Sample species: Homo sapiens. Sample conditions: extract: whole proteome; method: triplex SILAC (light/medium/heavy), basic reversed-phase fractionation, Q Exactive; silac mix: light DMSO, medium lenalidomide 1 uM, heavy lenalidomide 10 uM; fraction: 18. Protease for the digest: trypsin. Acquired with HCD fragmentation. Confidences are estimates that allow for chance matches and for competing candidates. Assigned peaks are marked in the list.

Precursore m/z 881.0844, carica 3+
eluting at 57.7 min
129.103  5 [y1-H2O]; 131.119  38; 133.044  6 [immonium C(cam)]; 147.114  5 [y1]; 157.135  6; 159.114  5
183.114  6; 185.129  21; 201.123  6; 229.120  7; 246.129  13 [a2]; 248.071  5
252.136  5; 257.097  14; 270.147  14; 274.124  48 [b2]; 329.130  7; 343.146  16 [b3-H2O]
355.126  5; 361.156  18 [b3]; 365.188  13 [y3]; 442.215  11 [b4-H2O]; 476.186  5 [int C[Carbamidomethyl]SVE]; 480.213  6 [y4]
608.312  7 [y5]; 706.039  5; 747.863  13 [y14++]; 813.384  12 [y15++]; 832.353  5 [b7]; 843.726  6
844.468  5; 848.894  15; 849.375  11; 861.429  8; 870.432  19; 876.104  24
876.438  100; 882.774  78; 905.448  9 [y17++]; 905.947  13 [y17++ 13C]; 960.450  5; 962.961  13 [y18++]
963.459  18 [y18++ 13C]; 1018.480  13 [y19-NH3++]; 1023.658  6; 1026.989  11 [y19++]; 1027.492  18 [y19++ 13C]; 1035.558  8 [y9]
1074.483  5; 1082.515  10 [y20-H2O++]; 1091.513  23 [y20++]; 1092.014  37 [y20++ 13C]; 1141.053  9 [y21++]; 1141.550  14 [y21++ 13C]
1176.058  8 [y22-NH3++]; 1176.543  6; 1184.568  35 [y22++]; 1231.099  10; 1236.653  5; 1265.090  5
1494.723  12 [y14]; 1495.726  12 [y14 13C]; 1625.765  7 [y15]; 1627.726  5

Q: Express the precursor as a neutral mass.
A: First m/z − 1.00728, then × 3: 2640.231 Da.

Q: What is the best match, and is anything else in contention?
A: LC[Carbamidomethyl]SVEQDLAMGSDAEGEKIKDSMK
Estimated confidence: confident
Other possibilities: none found

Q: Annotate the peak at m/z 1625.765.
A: That's y15 at m/z 1625.765, in other words the last 15 residues (MGSDAEGEKIKDSMK), charge 1+.

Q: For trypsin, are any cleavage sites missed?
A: Count: 2. Location: after K18 and K20.